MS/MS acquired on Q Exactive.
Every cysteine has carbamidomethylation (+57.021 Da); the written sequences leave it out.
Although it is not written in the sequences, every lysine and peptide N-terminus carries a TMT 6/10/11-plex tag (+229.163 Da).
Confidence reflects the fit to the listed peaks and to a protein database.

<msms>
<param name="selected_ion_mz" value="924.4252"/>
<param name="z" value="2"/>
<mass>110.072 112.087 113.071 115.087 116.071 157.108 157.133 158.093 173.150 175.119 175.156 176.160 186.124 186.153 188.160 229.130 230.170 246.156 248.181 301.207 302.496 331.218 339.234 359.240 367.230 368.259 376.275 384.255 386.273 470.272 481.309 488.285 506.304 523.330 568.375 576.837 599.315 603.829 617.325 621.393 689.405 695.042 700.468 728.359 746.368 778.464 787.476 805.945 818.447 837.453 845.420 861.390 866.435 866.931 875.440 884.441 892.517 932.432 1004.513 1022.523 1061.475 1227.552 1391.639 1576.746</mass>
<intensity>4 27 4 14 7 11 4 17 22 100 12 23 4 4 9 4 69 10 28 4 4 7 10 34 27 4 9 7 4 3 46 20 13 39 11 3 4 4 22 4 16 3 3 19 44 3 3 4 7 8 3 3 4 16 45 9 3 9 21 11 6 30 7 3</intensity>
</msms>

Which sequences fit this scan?
#1 HRPS[+79.9663]EADEEELAR | 99%

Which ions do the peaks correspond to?
immonium H 110.072
immonium R-NH3 112.087
y1-H2O 157.108
y1-NH3 158.093
y1 175.119
y2-NH3 229.130
cleaved tag 230.170
y2 246.156
a1 339.234
y3 359.240
b1 367.230
y4-H2O 470.272
y4 488.285
b2-NH3 506.304
b2 523.330
y5-H2O 599.315
y5 617.325
b4-H3PO4 689.405
y6-H2O 728.359
y6 746.368
b5-H3PO4 818.447
y7 861.390
parent-H3PO4++ 875.440
y8 932.432
b7-H3PO4 1004.513
y9 1061.475
y11-H3PO4 1227.552
b10-H3PO4 1391.639

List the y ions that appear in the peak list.
y1, y2, y3, y4, y5, y6, y7, y8 and y9.